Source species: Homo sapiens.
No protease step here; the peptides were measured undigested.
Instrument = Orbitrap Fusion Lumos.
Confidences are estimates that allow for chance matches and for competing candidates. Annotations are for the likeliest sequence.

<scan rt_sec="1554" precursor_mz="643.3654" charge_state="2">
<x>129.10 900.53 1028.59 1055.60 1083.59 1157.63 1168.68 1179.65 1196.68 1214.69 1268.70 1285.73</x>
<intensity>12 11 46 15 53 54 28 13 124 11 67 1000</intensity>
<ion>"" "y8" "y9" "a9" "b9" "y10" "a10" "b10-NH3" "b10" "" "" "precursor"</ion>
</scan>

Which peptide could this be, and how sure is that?
1. KEQENRKGLIA | 0.99

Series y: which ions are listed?
y8, y9 and y10.

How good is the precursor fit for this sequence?
Referenced to the computed m/z of 643.3648, the error is +1.0 ppm.